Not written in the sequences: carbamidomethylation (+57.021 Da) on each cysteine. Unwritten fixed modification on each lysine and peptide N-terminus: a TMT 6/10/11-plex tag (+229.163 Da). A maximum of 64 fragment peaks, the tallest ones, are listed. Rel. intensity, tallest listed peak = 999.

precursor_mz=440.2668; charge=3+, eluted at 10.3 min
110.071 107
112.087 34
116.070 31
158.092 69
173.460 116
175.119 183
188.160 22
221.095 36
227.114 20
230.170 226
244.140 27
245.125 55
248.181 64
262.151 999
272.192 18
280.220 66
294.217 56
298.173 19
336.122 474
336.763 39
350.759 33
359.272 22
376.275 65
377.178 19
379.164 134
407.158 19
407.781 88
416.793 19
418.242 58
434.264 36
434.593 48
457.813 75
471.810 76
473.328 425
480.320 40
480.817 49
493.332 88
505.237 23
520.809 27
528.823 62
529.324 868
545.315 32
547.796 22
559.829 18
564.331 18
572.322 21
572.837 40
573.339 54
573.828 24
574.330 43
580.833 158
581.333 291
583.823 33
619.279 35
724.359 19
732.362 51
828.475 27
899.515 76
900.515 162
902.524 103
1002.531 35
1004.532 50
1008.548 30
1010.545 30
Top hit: KNIQDSR
How sure: fairly confident, 95%
Runners-up: nothing close
Modified residues: only the fixed ones; Formula: C50[13C]8H101N15[15N]2O17; Bond coverage: 5 of 6; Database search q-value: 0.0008; Neutral mass: 1317.779 Da
Labelled peaks: 112.09 (immonium R-NH3) | 158.09 (y1-NH3) | 175.12 (y1) | 230.17 (intact tag) | 244.14 (y2-H2O) | 245.13 (y2-NH3) | 262.15 (y2) | 294.22 (b1++) | 377.18 (y3) | 407.78 (b3++) | 434.26 (p-H2O+++) | 434.59 (p-NH3+++) | 471.81 (b4++) | 505.24 (y4) | 520.81 (b5-NH3++) | 529.32 (b5++) | 564.33 (b6-NH3++) | 572.84 (b6++) | 573.34 (b6++ 13C) | 732.36 (y6)

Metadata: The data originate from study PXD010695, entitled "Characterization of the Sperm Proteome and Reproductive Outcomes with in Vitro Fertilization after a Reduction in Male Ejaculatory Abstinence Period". The sample originates from Homo sapiens. Conditions of this sample: material: sperm from semen; clinical group: normal. Proteins were cut into peptides with trypsin. MS instrument: Orbitrap Fusion | fragmentation: HCD.